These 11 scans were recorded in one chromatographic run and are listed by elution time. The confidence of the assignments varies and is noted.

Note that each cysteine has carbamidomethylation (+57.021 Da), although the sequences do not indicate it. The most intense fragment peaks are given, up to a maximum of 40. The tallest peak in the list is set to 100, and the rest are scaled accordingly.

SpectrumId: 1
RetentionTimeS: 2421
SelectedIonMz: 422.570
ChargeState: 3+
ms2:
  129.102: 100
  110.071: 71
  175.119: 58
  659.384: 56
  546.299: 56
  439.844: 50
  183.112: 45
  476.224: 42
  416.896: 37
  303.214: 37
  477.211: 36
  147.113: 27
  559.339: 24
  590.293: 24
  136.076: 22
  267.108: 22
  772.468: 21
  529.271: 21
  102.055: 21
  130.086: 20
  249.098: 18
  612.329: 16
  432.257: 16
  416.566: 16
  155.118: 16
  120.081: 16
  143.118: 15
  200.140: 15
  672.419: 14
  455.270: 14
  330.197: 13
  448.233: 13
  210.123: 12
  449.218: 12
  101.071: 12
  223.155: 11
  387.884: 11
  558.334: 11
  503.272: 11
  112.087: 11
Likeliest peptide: QVEHILNEKR (confident, 99%)
Peak identities: 101.071 a1, 102.055 imm(E), 110.071 imm(H), 112.087 imm(R-NH3), 175.119 y1, 200.140 a2, 210.123 b2-H2O, 249.098 internal EH-H2O, 267.108 internal EH, 303.214 y2, 330.197 y5 2+, 416.566 precursor-H2O 3+, 416.896 precursor-NH3 3+, 432.257 y3, 455.270 y7 2+, 476.224 b4-H2O, 477.211 b4-NH3, 529.271 y4-NH3, 546.299 y4, 590.293 b5-NH3, 659.384 y5, 772.468 y6

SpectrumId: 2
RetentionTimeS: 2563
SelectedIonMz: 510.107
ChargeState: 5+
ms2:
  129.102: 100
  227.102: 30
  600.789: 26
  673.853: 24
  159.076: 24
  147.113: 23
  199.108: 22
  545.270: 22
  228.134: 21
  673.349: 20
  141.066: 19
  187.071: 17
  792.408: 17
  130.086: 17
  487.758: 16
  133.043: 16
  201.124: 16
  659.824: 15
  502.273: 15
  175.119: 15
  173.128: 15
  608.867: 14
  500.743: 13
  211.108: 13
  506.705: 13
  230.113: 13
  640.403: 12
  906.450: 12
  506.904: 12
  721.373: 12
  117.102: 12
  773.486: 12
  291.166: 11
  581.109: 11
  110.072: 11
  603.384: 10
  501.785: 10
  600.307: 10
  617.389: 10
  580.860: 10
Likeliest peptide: PEVSSKGATISKKGFKKAVVKTQK (fairly confident, 90%)
Peak identities: 129.102 y1-H2O, 130.086 y1-NH3, 147.113 y1, 199.108 a2, 227.102 b2, 230.113 internal GAT, 506.705 precursor-NH3 5+, 506.904 precursor-NH3 5+ M+1, 603.384 y5, 608.867 y11-NH3 2+, 617.389 y11 2+, 640.403 y18 3+, 773.486 y7

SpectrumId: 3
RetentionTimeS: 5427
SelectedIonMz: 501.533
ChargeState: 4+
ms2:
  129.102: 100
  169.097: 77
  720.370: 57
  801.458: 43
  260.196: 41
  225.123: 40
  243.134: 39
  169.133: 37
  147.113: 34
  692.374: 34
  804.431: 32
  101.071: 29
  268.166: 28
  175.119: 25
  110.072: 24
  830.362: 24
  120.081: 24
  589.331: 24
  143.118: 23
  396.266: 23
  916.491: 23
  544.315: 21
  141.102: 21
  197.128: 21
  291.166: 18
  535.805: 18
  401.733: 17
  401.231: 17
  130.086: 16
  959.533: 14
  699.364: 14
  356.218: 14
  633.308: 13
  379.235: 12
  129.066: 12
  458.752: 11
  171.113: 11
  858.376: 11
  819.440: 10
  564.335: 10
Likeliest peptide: KPAVPLKTDHPVMGIQSGK (fairly confident, 90%)
Peak identities: 101.071 imm(Q), 110.072 imm(H), 129.102 y1-H2O, 130.086 y1-NH3, 147.113 y1, 268.166 internal PAV, 291.166 y3, 379.235 b4-NH3, 396.266 b4, 458.752 y9 2+, 535.805 b10-NH3 2+, 544.315 b10 2+, 589.331 y6, 692.374 internal PLKTDH, 699.364 y13 2+, 720.370 y7, 804.431 y15 2+, 819.440 y8, 916.491 y9

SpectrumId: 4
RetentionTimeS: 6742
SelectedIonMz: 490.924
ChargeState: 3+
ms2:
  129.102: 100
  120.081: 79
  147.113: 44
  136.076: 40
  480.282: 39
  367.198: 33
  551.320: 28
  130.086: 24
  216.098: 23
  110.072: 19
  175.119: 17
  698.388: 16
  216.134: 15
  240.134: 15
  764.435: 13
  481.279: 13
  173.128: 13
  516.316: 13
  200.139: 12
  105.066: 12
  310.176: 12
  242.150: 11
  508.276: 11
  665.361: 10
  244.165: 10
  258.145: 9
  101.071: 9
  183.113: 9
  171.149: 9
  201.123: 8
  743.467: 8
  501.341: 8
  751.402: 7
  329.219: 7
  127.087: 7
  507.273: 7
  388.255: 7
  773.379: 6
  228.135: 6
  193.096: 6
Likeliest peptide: SKLSQNN[Deamidated]FALGYK (tentative, 45%) / SKLSQN[Deamidated]NFALGYK (doubtful, 30%) / SKLSQ[Deamidated]NNFALGYK (doubtful, 20%)
Localization is not certain.
Peak identities (best match): 101.071 imm(Q), 120.081 imm(F), 129.102 y1-H2O, 130.086 y1-NH3, 136.076 imm(Y), 147.113 y1, 173.128 internal LS-CO, 183.113 internal LS-H2O, 201.123 internal LS, 216.098 internal SQ, 216.134 b2, 242.150 internal ALG, 310.176 y2, 329.219 b3, 367.198 y3, 480.282 y4, 551.320 y5, 698.388 y6, 773.379 b7

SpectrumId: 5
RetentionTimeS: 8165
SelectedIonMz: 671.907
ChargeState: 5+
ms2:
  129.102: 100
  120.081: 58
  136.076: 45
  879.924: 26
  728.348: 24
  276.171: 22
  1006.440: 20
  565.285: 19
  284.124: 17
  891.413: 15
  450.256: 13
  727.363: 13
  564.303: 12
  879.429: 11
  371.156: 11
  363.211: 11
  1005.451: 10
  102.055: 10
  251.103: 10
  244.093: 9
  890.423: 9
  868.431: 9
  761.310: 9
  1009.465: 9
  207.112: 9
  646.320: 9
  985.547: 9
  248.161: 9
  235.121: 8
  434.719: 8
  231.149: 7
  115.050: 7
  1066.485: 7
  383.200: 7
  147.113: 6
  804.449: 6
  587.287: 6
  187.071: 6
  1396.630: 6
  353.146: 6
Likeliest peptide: FKPGESFGGETSNSGDPHKGFSVDYYN[Deamidated]TTTK (fairly confident, 90%)
Peak identities: 102.055 imm(E), 115.050 internal GG, 120.081 imm(F), 129.102 y1-H2O, 136.076 imm(Y), 147.113 y1, 187.071 internal GE, 207.112 b4-NH3 2+, 235.121 internal PH, 244.093 internal GGE, 248.161 y2, 276.171 b2, 284.124 internal PGE, 371.156 internal PGES, 450.256 y4, 565.285 y5, 646.320 b6, 728.348 y6, 879.924 y15 2+, 891.413 y7, 1006.440 y8, 1009.465 y18 2+, 1066.485 y19 2+, 1396.630 y12

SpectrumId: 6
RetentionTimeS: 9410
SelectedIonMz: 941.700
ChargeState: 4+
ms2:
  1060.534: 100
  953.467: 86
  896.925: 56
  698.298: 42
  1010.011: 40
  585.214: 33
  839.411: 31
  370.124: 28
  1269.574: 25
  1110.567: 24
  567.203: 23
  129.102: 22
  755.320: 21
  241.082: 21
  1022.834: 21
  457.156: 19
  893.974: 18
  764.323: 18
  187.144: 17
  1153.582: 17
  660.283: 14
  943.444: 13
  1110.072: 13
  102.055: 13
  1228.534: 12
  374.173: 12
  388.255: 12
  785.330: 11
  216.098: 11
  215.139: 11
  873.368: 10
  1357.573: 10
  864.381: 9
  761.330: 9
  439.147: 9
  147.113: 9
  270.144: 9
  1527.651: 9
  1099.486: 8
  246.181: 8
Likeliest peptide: [Gln->pyro-Glu]-QEESQISGKEEETSVTILDSSEEDKEKEEVAAVK (confident, 99%)
Peak identities: 102.055 imm(E), 129.102 y1-H2O, 147.113 y1, 187.144 internal TI-CO, 215.139 internal TI, 216.098 internal SQ, 241.082 b2, 246.181 y2, 370.124 b3, 388.255 y4, 439.147 b4-H2O, 457.156 b4, 567.203 b5-H2O, 585.214 b5, 698.298 b6, 764.323 b14-H2O 2+, 785.330 b7, 839.411 y15 2+, 864.381 b16-H2O 2+, 896.925 y16 2+, 953.467 y17 2+, 1010.011 y18 2+, 1022.834 y28 3+, 1060.534 y19 2+, 1099.486 b10, 1110.072 y20 2+, 1110.567 y20 2+ M+1, 1153.582 y21 2+, 1228.534 b11, 1357.573 b12, 1527.651 b14-H2O

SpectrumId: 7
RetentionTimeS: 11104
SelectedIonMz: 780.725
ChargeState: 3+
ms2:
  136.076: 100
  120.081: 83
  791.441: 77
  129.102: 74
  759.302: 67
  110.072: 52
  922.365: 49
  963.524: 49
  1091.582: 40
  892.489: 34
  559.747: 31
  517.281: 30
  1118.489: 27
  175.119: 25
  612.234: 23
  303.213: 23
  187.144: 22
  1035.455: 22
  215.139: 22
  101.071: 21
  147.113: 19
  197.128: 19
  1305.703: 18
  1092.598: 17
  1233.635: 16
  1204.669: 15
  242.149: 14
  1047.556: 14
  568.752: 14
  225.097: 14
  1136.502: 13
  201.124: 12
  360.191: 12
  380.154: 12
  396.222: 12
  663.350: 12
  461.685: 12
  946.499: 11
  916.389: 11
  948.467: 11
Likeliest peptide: HSN[Deamidated]GSQFYITLQATPYLDRK (fairly confident, 90%) / HSNGSQ[Deamidated]FYITLQATPYLDRK (doubtful, 5%)
Localization is not certain.
Peak identities (best match): 101.071 imm(Q), 110.072 imm(H), 120.081 imm(F), 129.102 y1-H2O, 136.076 imm(Y), 147.113 y1, 187.144 internal IT-CO, 197.128 internal IT-H2O, 215.139 internal IT, 225.097 b2, 242.149 internal LQ, 303.213 y2, 380.154 b7 2+, 396.222 y6 2+, 461.685 b8 2+, 559.747 b10-H2O 2+, 568.752 b10 2+, 612.234 b6, 759.302 b7, 791.441 y6, 892.489 y7, 922.365 b8, 946.499 y8-NH3, 963.524 y8, 1035.455 b9, 1091.582 y9, 1118.489 b10-H2O, 1136.502 b10, 1204.669 y10, 1305.703 y11

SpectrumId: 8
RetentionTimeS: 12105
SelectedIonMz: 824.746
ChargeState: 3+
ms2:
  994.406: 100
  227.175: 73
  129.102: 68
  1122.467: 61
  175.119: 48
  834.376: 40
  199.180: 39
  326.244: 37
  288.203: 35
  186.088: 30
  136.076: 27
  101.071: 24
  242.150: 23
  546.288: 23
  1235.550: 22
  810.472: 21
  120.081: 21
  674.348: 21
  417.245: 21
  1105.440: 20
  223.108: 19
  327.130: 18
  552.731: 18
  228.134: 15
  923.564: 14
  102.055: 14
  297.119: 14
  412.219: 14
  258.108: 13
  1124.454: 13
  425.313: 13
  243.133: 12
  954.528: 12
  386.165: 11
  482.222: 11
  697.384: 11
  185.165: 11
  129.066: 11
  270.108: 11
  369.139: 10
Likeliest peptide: LLVVQEQLEGQLQCCQEELR (confident, 99%)
Peak identities: 101.071 imm(Q), 102.055 imm(E), 175.119 y1, 186.088 internal GQ, 199.180 a2, 227.175 b2, 228.134 internal VQ, 242.150 internal QL, 243.133 internal LE, 258.108 internal QE, 288.203 y2, 326.244 b3, 386.165 internal QEQ, 417.245 y3, 425.313 b4, 546.288 y4, 552.731 y8-H2O 2+, 674.348 y5, 810.472 b7, 834.376 y6, 923.564 b8, 994.406 y7, 1105.440 y8-NH3, 1122.467 y8, 1235.550 y9

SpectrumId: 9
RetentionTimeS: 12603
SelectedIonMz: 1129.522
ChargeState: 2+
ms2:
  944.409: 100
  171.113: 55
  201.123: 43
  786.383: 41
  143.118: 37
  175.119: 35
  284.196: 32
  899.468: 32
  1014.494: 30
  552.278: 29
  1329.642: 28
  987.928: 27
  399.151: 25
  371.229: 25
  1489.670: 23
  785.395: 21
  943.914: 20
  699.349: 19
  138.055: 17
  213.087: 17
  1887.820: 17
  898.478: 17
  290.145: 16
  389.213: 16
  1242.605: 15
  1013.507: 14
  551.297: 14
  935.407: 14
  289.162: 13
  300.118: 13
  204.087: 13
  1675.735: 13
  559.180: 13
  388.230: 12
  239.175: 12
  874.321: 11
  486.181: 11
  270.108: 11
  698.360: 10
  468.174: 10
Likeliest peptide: AVISPDGECSIDDLSFYVN[Deamidated]R (confident, 99%)
Peak identities: 143.118 a2, 171.113 b2, 175.119 y1, 201.123 internal IS, 213.087 internal PD, 270.108 internal PDG, 284.196 b3, 290.145 y2, 300.118 internal SPD, 371.229 b4, 389.213 y3, 399.151 internal PDGE, 552.278 y4, 559.180 internal PDGEC, 699.349 y5, 786.383 y6, 899.468 y7, 935.407 y16-H2O 2+, 944.409 y16 2+, 987.928 y17 2+, 1014.494 y8, 1242.605 y10, 1329.642 y11, 1489.670 y12, 1675.735 y14, 1887.820 y16

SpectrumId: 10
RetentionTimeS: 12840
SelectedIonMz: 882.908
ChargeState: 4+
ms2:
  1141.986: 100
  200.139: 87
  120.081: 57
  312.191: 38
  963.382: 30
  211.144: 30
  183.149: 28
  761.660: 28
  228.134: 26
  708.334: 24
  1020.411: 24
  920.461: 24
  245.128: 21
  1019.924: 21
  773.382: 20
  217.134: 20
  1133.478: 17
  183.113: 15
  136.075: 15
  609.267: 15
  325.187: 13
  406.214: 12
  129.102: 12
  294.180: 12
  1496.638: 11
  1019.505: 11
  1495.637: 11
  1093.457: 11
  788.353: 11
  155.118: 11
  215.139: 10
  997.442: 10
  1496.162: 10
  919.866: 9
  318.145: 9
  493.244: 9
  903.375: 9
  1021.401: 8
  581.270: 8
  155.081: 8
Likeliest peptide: NLPITPGYSGFVPFLSCQGMSKEDDMNHCVK (fairly confident, 90%)
Peak identities: 120.081 imm(F), 129.102 y1-H2O, 136.075 imm(Y), 155.081 internal PG, 183.149 internal LP-CO, 200.139 a2, 211.144 internal LP, 215.139 internal IT, 217.134 internal PF-CO, 228.134 b2, 245.128 internal PF, 294.180 internal PIT-H2O, 312.191 internal PIT, 318.145 internal PGY, 325.187 b3, 406.214 y3, 609.267 internal PGYSGF, 761.660 y19 3+, 788.353 y6, 903.375 y7, 919.866 y15 2+, 963.382 y16 2+, 997.442 y26 3+, 1019.924 y17 2+, 1093.457 y18 2+, 1133.478 y19-NH3 2+, 1141.986 y19 2+, 1495.637 y26 2+

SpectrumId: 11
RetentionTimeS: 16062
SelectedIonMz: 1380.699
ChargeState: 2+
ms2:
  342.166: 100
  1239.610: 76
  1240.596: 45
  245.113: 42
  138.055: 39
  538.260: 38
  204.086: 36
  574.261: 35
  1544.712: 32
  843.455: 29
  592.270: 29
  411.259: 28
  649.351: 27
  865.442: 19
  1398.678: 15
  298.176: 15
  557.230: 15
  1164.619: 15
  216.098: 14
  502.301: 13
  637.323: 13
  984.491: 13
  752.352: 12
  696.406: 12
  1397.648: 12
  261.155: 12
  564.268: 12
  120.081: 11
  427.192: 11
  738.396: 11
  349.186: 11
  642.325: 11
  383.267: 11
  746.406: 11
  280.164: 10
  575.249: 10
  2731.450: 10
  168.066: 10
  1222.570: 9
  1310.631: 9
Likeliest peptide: SQATGFPSLITIFSAPNYLDVYNNK (fairly confident, 90%)
Peak identities: 120.081 imm(F), 216.098 b2, 261.155 y2, 280.164 internal PSL-H2O, 298.176 internal PSL, 411.259 internal PSLI, 427.192 b5-H2O, 538.260 y4, 574.261 b6-H2O, 575.249 b6-NH3, 592.270 b6, 637.323 y5, 752.352 y6, 865.442 y7, 984.491 y17-NH3 2+, 1222.570 y10-NH3, 1239.610 y10, 1310.631 y11, 1397.648 y12, 1544.712 y13

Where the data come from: The sample derives from Homo sapiens. Sample conditions: material: ejaculated spermatozoa. Proteolytic enzyme: trypsin. The technique used to fragment the peptides was HCD.